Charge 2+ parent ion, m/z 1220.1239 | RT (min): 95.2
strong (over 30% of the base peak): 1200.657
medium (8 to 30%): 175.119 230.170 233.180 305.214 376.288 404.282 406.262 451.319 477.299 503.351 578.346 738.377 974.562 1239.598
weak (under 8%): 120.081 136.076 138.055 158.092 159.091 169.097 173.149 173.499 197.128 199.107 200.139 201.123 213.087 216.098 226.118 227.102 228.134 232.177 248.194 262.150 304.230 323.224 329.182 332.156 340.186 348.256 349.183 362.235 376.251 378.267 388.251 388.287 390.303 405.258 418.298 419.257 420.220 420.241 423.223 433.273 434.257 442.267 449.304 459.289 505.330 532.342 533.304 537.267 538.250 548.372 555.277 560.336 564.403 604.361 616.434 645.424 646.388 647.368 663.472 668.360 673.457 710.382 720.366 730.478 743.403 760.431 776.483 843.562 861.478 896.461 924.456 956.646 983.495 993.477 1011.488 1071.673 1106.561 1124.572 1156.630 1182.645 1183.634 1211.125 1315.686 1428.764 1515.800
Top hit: (+304.21)-TATC(+57.02)WSLDPELTNILASSR
Est. probability: 99%
PTMs: a TMTpro tag on the N-terminus and carbamidomethylation on C4 | Chemical formula: C99[13C]7H172N26[15N]2O35S | Calculated monoisotopic mass: 2438.2436 Da | Share of listed intensity explained: 61% | Bonds covered: 17 of 18 | Species: Rattus norvegicus | Precursor neutral mass: 2438.233 Da | Order not shown by the fragments: P9-E10
What each peak is: 158.092: y1-NH3, 159.091: Imm-W, 175.119: y1, 199.107: internal PE-CO, 200.139: internal NI-CO, 201.123: internal SL, 213.087: internal DP, 216.098: internal TN, 227.102: internal PE, 228.134: internal NI, 262.150: y2, 305.214: intact tag, 329.182: internal LTN, 332.156: y3-NH3, 340.186: internal PEL, 349.183: y3, 378.267: a1, 406.262: b1, 420.220: y4, 442.267: internal LTNI, 449.304: a2, 459.289: b2-H2O, 477.299: b2, 533.304: y5, 555.277: internal PELTN, 560.336: b3-H2O, 578.346: b3, 646.388: y6, 668.360: internal PELTNI, 710.382: a4, 720.366: b4-H2O, 738.377: b4, 743.403: y7-NH3, 760.431: y7, 861.478: y8, 896.461: a5, 924.456: b5, 974.562: y9, 983.495: a6, 993.477: b6-H2O, 1011.488: b6, 1106.561: b7-H2O, 1124.572: b7, 1182.645: y11-H2O, 1183.634: y11-NH3, 1200.657: y11, 1211.125: parent-H2O(2+), 1239.598: b8, 1315.686: y12, 1428.764: y13, 1515.800: y14

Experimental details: The sample material stems from Rattus norvegicus. Enzymatic digestion was performed using trypsin. Note that the data were acquired on Orbitrap Fusion with HCD fragmentation.